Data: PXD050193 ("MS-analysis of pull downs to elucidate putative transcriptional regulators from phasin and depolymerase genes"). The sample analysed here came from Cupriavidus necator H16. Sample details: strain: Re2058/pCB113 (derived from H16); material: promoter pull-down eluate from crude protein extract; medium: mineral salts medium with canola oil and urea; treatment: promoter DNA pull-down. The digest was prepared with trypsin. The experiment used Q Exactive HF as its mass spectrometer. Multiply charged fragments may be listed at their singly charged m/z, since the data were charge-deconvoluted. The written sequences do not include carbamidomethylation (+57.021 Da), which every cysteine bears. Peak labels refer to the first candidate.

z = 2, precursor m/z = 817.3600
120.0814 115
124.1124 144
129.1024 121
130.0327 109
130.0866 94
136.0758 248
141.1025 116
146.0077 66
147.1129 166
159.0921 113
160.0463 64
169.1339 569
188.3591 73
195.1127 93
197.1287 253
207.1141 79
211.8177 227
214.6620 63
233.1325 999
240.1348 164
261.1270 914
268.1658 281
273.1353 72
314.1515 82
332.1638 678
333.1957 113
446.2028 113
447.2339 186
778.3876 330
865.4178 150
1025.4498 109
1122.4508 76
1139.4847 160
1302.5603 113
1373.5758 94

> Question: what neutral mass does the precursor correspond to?
Computed: 1632.705 Da. Method: (m/z − 1.00728) × 2.

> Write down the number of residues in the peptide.
13 residues in total.

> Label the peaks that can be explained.
120.0814 -> immonium F, 129.1024 -> y(1)-H2O, 130.0866 -> y(1)-NH3, 136.0758 -> immonium Y, 147.1129 -> y(1), 159.0921 -> immonium W, 197.1287 -> b(2)-CH4SO, 233.1325 -> a(2), 261.1270 -> b(2), 268.1658 -> b(3)-CH4SO, 314.1515 -> b(3)-H2O, 332.1638 -> b(3), 333.1957 -> y(2), 446.2028 -> internal PSFN, 447.2339 -> y(3), 778.3876 -> y(6), 865.4178 -> y(7), 1025.4498 -> y(8), 1139.4847 -> y(9), 1302.5603 -> y(10), 1373.5758 -> y(11)

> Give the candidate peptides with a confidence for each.
M(ox)LAYNCSPSFNWK - secure, 99%

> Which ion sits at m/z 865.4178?
Peak m/z 865.4178 -> y(7): the last 7 residues (SPSFNWK), charge 1+.

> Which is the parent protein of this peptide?
Isocitrate lyase (iclB, Q0K9J7), residues 305 to 317.

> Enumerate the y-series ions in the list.
y1, y2, y3, y6, y7, y8, y9, y10 and y11.